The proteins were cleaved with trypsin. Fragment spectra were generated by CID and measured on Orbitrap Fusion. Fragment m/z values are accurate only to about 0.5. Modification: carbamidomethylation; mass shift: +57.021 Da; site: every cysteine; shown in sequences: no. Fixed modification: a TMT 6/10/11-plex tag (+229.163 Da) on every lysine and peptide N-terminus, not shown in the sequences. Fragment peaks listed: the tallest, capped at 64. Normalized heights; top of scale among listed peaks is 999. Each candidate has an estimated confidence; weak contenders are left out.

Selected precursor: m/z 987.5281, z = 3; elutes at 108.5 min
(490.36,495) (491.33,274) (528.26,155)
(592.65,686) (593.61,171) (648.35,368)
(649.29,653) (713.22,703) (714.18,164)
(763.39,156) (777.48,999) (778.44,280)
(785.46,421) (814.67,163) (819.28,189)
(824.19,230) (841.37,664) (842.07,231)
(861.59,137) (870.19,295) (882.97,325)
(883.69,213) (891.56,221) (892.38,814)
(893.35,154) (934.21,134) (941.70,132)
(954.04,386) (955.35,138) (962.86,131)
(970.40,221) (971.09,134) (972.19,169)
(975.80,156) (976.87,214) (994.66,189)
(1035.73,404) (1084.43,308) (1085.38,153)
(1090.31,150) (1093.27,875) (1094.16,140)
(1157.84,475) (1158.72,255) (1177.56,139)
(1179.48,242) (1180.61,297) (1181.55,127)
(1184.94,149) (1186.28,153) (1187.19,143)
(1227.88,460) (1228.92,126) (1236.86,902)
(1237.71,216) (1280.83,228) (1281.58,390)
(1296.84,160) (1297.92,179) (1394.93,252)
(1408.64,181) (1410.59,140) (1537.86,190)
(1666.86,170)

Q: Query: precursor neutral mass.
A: 2959.562 Da. Working: subtract the proton mass 1.00728 from the m/z, then multiply by 3.

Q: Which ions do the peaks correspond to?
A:
490.36,y4
648.35,y6 +GT
777.48,y7 +E
892.38,y8 +D
1179.48,y10 +WT
1408.64,y12 +QT
941.70,b4
592.65,b6++ +NQ
1296.84,b7 +I
649.29,b7++
713.22,b8++ +Q
841.37,b10++ +QQ
891.56,b11++ +T
975.80,b12-H2O++
785.46,a3
778.44,y7 isotope
893.35,y8 isotope

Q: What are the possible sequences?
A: KLLQNQIQQQTWTDEGTPSMR
Assignment confidence: confident, 99%